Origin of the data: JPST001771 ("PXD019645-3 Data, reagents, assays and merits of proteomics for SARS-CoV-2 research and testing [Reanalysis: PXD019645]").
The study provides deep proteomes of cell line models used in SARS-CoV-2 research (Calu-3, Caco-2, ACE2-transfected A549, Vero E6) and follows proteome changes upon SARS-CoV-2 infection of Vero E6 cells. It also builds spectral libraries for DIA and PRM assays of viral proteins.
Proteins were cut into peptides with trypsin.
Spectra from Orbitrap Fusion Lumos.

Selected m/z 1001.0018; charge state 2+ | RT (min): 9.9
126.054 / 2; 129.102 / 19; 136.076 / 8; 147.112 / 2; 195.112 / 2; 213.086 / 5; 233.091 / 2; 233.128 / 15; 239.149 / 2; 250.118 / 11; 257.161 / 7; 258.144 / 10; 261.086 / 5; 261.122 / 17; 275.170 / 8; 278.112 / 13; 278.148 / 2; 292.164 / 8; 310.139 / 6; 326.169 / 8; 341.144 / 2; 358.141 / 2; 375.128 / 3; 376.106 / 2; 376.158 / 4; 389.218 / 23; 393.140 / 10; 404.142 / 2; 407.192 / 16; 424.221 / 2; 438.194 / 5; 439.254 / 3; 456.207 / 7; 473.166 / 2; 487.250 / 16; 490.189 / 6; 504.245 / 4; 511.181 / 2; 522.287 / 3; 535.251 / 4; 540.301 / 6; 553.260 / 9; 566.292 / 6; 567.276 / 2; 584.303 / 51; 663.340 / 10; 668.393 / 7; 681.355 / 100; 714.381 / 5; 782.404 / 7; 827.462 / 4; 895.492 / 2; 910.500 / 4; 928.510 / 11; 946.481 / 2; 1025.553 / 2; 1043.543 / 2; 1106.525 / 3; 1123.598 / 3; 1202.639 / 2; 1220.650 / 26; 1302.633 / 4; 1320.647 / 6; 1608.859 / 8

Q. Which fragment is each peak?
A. 147.112 y1, 275.170 y2, 487.250 y4, 584.303 y5, 681.355 y6, 782.404 y7, 895.492 y8, 1123.598 y10, 1220.650 y11, 1608.859 y14, 278.112 b2, 393.140 b3, 490.189 b4, 1320.647 b11, 129.102 y1-H2O, 257.161 y2-H2O, 258.144 y2-NH3, 566.292 y5-H2O, 567.276 y5-NH3, 663.340 y6-H2O, 1202.639 y11-H2O, 261.086 b2-NH3, 375.128 b3-H2O, 473.166 b4-NH3, 1302.633 b11-H2O, 250.118 a2, 195.112 int. PP, 213.086 int. DP, 233.128 int. PY-CO, 261.122 int. PY, 292.164 int. YK, 310.139 int. PPD, 326.169 int. PLD, 341.144 int. PDQ, 389.218 int. PYK, 407.192 int. PPPD, 438.194 int. PPDQ, 439.254 int. PLDI, 504.245 int. DPYK, 535.251 int. PPPDQ, 540.301 int. PLDIT, 714.381 int. PYKPLD, 136.076 imm Y

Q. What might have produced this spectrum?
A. NYDPYKPLDITPPPDQK
ID confidence: almost certain, 99%
Could also be: none

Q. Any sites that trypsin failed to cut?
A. Zero missed sites.